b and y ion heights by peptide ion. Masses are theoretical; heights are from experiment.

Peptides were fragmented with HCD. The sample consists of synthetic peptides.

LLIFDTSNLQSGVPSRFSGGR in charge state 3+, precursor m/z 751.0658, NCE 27
175.119	9	y1
227.175	473	b2
340.259	118	b3
376.194	32	y4
432.228	71	y8^2
481.762	5	y9^2
487.328	10	b4
510.273	28	y10^2
523.262	6	y5
553.789	54	y11^2
602.355	11	b5
617.818	81	y12^2
674.360	43	y13^2
703.403	7	b6
731.381	73	y14^2
766.395	11	y7
774.898	183	y15^2
825.421	333	y16^2
863.448	11	y8
882.935	585	y17^2
956.469	999	y18^2
1013.011	553	y19^2
1069.553	39	y20^2
1232.652	27	b11

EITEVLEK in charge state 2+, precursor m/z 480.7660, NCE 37
147.113	668	y1
243.134	337	b2
276.155	850	y2
344.182	53	b3
359.703	25	y6^2
389.239	999	y3
473.224	50	b4
488.308	936	y4
572.293	54	b5
617.350	410	y5
718.398	796	y6
831.482	22	y7

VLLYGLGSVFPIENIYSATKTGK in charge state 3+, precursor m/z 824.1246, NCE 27
147.113	4	y1
204.134	45	y2
213.160	999	b2
305.182	72	y3
326.244	579	b3
428.232	19	y8^2
484.774	9	y9^2
489.307	81	b4
534.325	52	y5
541.796	18	y10^2
546.329	159	b5
605.362	49	y6
606.317	26	y11^2
659.413	124	b6
662.859	21	y12^2
692.394	113	y7
711.385	426	y13^2
784.920	494	y14^2
803.466	17	b8
834.454	114	y15^2
855.457	223	y8
877.970	217	y16^2
902.535	22	b9
906.481	921	y17^2
963.023	238	y18^2
968.541	35	y9
991.533	992	y19^2
1049.603	43	b10
1073.065	783	y20^2
1082.584	86	y10
1083.596	35	b20^2
1129.607	404	y21^2
1186.149	17	y22^2
1211.627	81	y11
1324.711	32	y12
1421.763	405	y13
1568.832	126	y14
1667.900	14	y15

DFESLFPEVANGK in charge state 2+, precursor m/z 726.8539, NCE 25
147.113	5	y1
204.134	22	y2
263.103	239	b2
318.177	40	y3
357.693	15	y7^2
389.214	88	y4
392.145	149	b3
431.227	21	y8^2
479.177	109	b4
488.283	44	y5
592.261	123	b5
595.806	9	y11^2
617.325	19	y6
714.378	999	y7
739.330	101	b6
836.383	3	b7
861.446	709	y8
965.425	3	b8
974.531	128	y9
1061.563	230	y10
1064.494	6	b9
1135.531	5	b10
1190.605	82	y11

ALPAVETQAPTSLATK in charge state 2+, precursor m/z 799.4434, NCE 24
147.113	6	y1
185.128	12	b2
248.160	15	y2
282.181	15	b3
319.198	25	y3
353.218	40	b4
432.282	6	y4
452.287	59	b5
519.314	5	y5
581.329	38	b6
623.338	10	y12^2
682.377	20	b7
707.383	999	y14^2
717.414	111	y7
763.925	11	y15^2
788.451	112	y8
810.436	31	b8
881.473	41	b9
916.510	51	y9
1017.557	93	y10
1079.573	2	b11
1146.600	136	y11
1166.605	5	b12
1245.668	44	y12
1279.689	3	b13
1316.706	14	y13
1350.726	5	b14
1413.758	25	y14

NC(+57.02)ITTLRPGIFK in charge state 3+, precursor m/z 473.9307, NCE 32
147.113	326	y1
204.136	39	y3^2
275.081	165	b2
294.181	127	y2
415.766	94	y7^2
466.290	224	y8^2
516.814	999	y9^2
561.340	104	y5
573.356	389	y10^2
653.371	150	y11^2
717.441	59	y6
830.525	46	y7
931.572	59	y8
1032.620	78	y9

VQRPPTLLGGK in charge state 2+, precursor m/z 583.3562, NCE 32
147.113	344	y1
204.134	463	y2
228.134	144	b2
261.156	999	y3
340.198	74	b6^2
374.240	387	y4
384.235	556	b3
391.742	31	y8^2
396.740	104	b7^2
453.282	73	b8^2
469.793	48	y9^2
481.288	25	b4
481.793	55	b9^2
487.324	78	y5
510.303	50	b10^2
533.822	150	y10^2
588.372	19	y6
679.389	228	b6
685.424	42	y7
782.477	562	y8
792.473	646	b7
905.557	627	b8
938.578	163	y9
962.578	435	b9
1019.600	301	b10
1066.637	44	y10

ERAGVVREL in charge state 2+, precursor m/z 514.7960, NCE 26
132.102	32	y1
286.151	111	b2
357.188	48	b3
384.727	199	b7^2
449.249	153	b8^2
450.275	999	y8^2
516.314	57	y4
612.346	81	b6
672.404	67	y6
743.441	220	y7

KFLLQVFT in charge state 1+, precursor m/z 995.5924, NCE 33
120.066	26	y1
267.134	102	y2
276.171	136	b2
366.202	44	y3
389.255	441	b3
494.261	119	y4
502.339	665	b4
607.345	61	y5
630.397	572	b5
729.466	999	b6
876.534	161	b7

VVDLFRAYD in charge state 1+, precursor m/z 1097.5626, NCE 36
199.144	198	b2
297.108	28	y2
314.171	999	b3
427.255	156	b4
524.246	82	y4
574.324	47	b5
671.315	71	y5
730.425	290	b6
784.399	784	y6
801.462	78	b7
899.426	42	y7
964.525	75	b8